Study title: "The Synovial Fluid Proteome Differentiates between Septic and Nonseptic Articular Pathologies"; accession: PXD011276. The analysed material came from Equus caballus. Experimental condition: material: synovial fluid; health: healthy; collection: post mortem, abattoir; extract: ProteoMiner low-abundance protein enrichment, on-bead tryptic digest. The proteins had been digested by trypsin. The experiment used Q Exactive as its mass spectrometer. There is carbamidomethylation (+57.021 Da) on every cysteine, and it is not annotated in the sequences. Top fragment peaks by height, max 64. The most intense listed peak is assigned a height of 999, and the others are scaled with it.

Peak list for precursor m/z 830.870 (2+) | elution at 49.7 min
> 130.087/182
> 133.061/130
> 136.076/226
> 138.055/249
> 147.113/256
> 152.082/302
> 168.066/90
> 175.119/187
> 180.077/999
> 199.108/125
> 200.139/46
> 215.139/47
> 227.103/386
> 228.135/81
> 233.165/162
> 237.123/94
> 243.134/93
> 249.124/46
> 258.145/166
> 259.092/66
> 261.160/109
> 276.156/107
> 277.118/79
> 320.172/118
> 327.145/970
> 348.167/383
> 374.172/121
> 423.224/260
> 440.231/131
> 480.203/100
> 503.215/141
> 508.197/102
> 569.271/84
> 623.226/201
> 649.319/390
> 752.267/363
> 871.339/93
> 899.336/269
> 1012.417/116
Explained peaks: 130.087 [y1-NH3], 147.113 [y1], 258.145 [y2-H2O], 276.156 [y2], 320.172 [a3], 348.167 [b3], 374.172 [int PEF], 423.224 [y3], 480.203 [a4], 503.215 [int PEFE], 508.197 [b4], 623.226 [b5], 649.319 [y5], 752.267 [b6], 871.339 [a7], 899.336 [b7], 1012.417 [b8]
Leading candidate: [Gln->pyro-Glu]-QVHCDEFIPEFEK - 99%
Molecular formula: C75H105N17O24S; Bonds covered: 9 of 12; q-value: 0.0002; From protein: Tubulin tyrosine ligase like 12 (TTLL12, F6WRP1); Location: 539-551